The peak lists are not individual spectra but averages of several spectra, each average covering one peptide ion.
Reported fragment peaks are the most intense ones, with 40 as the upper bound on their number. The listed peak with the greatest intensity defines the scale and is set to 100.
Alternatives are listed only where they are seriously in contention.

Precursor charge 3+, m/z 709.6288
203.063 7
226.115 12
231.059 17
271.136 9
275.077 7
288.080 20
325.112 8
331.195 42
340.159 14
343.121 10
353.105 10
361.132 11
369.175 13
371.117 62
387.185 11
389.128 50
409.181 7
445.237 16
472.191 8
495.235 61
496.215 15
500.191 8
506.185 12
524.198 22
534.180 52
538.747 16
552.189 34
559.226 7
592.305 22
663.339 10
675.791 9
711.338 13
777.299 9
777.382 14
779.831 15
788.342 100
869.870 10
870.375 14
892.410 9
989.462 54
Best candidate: DDGTYPQNC[Carbamidomethyl]SPDNAFNPSK
Estimated confidence: firm
PTMs: carbamidomethylation on C9
Share of listed intensity explained: 85%
Cleavages seen: 13 of 18
Matched peaks:
m/z 331.195: y3 +PSK
m/z 445.237: y4 +N
m/z 592.305: y5 +F
m/z 663.339: y6 +A
m/z 777.382: y7 +N
m/z 892.410: y8 +D
m/z 989.462: y9 +P
m/z 495.235: y9^2+
m/z 538.747: y10^2+ +S
m/z 675.791: y12^2+ +NC[Carbamidomethyl]
m/z 788.342: y14^2+ +PQ
m/z 869.870: y15^2+ +Y
m/z 231.059: b2 +DD
m/z 288.080: b3 +G
m/z 389.128: b4 +T
m/z 552.189: b5 +Y
m/z 777.299: b7 +PQ
m/z 779.831: y14-NH3^2+
m/z 371.117: b4-H2O
m/z 534.180: b5-H2O
m/z 203.063: a2
m/z 361.132: a4
m/z 524.198: a5
m/z 226.115: internal PQ
m/z 275.077: internal NC[Carbamidomethyl]
m/z 340.159: internal PQN
m/z 500.191: internal PQNC[Carbamidomethyl]
m/z 870.375: y15^2+ isotope

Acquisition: Sampled organism(s): Zea mays. Fragmentation mode: CID.